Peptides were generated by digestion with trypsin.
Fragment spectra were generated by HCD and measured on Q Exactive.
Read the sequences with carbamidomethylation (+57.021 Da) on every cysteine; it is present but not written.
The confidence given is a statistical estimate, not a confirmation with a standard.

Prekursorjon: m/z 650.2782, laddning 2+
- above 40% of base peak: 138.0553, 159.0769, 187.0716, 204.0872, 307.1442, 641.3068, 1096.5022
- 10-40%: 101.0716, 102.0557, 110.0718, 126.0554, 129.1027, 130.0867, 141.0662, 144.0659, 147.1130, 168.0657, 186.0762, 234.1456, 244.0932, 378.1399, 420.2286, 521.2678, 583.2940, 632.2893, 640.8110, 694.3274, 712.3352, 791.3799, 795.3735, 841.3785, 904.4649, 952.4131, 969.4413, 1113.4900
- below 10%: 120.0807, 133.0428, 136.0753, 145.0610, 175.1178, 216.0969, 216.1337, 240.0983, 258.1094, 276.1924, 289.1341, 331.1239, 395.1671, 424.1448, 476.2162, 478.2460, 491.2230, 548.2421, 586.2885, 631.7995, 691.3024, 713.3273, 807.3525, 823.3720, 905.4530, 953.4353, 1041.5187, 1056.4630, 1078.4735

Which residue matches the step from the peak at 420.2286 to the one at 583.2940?
Difference 163.0654, in line with tyrosine (Y) (residue mass 163.0633).

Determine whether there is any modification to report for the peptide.
No reportable modification.

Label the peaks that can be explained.
y1 +K 147.1130
y2 +C 307.1442
y3 +I 420.2286
y4 +Y 583.2940
y5 +E 712.3352
y6 +E 841.3785
y7 +Q 969.4413
y8 +S 1056.4630
y9 +G 1113.4900
b2 +GE 187.0716
b3 +G 244.0932
b4 +S 331.1239
y1-H2O 129.1027
y1-NH3 130.0867
y2-H2O 289.1341
y5-H2O 694.3274
y6-H2O 823.3720
y7-NH3 952.4131
y7-H2O++ 476.2162
y9-H2O++ 548.2421
a2 159.0769
a3 216.0969
imm. Q 101.0716
imm. E 102.0557
imm. C(cam) 133.0428
imm. Y 136.0753

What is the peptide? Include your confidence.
{"GEGSQEEYICK": 0.99}

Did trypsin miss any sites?
None present.

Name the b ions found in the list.
b2, b3 and b4.

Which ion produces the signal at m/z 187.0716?
The signal at m/z 187.0716 corresponds to b2, namely the first 2 residues (GE), charge 1+.

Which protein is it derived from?
Tubulin-specific chaperone D (TBCD, Q5ZI87, Gallus gallus), residues 836 to 846.